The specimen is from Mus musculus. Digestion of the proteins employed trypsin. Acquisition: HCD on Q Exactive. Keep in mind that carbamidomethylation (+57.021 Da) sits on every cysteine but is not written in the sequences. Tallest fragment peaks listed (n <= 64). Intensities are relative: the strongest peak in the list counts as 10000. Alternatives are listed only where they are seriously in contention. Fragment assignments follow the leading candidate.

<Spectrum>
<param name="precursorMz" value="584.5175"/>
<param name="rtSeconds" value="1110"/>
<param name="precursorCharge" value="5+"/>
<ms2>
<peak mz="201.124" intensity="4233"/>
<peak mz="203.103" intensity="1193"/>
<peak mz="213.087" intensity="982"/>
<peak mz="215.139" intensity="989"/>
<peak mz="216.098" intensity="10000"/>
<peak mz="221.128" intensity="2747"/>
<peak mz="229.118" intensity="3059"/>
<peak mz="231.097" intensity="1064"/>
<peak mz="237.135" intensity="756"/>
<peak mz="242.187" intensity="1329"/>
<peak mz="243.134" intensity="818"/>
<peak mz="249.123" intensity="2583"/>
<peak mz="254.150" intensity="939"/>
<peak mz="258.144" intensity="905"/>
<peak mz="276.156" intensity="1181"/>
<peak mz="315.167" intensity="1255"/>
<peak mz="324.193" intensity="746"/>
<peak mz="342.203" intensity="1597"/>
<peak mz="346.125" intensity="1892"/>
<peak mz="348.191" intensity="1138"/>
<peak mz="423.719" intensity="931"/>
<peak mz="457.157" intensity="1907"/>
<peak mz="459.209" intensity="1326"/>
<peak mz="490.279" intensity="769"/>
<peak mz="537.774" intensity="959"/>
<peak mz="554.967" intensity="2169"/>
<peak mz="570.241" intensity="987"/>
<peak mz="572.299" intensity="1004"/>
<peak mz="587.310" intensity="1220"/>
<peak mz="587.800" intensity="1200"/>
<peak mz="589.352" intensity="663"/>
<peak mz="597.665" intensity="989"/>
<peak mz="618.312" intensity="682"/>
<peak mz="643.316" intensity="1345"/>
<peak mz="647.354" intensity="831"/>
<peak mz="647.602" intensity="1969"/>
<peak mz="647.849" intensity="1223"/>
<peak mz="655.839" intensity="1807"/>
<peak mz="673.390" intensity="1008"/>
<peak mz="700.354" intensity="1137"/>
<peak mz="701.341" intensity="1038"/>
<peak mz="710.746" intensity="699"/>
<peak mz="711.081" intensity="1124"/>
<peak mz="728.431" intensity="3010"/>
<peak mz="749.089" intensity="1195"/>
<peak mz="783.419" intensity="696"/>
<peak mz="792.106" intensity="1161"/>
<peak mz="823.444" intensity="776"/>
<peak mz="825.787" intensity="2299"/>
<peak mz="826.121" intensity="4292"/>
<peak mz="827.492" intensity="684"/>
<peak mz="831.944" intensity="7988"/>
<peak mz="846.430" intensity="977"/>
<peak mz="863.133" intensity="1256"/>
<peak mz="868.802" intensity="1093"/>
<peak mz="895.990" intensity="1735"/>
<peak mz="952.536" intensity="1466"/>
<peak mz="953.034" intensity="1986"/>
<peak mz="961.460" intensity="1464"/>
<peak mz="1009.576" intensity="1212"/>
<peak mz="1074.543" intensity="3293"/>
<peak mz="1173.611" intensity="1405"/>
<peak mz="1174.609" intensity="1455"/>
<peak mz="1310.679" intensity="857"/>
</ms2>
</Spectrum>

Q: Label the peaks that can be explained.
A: y2 at 276.156, y3++ at 203.103, y7 at 846.430, y7++ at 423.719, y8 at 961.460, y9 at 1074.543, y9++ at 537.774, y10 at 1173.611, y10++ at 587.310, y11 at 1310.679, y11++ at 655.839, y14++ at 783.419, y15++ at 831.944, y15+++ at 554.967, y16++ at 895.990, y16+++ at 597.665, y17++ at 952.536, y19+++ at 710.746, y20+++ at 749.089, y21+++ at 792.106, y22+++ at 825.787, y23+++ at 868.802, b2 at 216.098, b3 at 315.167, y2-H2O at 258.144, internal VE-CO at 201.124, internal ET-H2O at 213.087, internal VE at 229.118, internal ET at 231.097, internal VH at 237.135, internal LK at 242.187, internal PGV at 254.150, internal DLI at 342.203, internal TED at 346.125, internal VETE at 459.209, internal PGVVH at 490.279, y19+++ isotope at 711.081, y22+++ isotope at 826.121, y17++ isotope at 953.034, y10 isotope at 1174.609

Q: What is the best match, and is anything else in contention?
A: SQVETEDLILKPGVVHVIDIDRGEEK - 99%

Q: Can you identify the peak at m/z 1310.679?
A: m/z 1310.679 is labelled y11, which refers to the last 11 residues (HVIDIDRGEEK), charge 1+.

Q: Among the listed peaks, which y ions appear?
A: y2, y3, y7, y8, y9, y10, y11, y14, y15, y16, y17, y19, y20, y21, y22 and y23.